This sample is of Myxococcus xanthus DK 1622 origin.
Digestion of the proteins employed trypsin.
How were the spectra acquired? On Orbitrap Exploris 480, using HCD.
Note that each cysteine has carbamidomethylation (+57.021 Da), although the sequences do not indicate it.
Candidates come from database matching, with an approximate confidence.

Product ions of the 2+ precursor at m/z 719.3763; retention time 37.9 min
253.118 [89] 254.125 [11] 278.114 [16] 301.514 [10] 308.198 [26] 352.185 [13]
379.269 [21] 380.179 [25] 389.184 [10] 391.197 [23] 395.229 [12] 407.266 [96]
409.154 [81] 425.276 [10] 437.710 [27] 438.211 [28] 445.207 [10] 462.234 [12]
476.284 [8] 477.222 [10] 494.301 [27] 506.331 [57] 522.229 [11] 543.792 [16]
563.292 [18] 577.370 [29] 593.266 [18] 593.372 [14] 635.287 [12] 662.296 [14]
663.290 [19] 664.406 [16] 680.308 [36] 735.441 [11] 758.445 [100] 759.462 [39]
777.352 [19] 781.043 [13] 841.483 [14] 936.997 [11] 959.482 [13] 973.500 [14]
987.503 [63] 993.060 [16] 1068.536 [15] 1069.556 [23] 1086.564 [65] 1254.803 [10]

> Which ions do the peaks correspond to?
y2 at 253.12; internal-NY at 278.11; internal-PPL at 308.20; y3 at 352.19; internal-NYL at 391.20; internal-SPPL at 395.23; internal-PPLV at 407.27; b3 at 409.15; internal-NYLA at 462.23; internal-PPLVV at 506.33; internal-PPLVVA at 577.37; b5 at 593.27; b6-H2O at 662.30; b6 at 680.31; y7 at 758.45; b7 at 777.35; b9 at 987.50; b10 at 1086.56

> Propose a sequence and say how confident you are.
MNYLASPPLVVAY
Certainty: high

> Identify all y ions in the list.
y2, y3 and y7.

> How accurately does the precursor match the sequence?
We calculate m/z 719.3760, so the error is +0.5 ppm.

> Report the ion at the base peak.
The identity of the m/z 758.445 peak is y7: the last 7 residues (PPLVVAY), charge 1+.

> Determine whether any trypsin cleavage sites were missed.
None.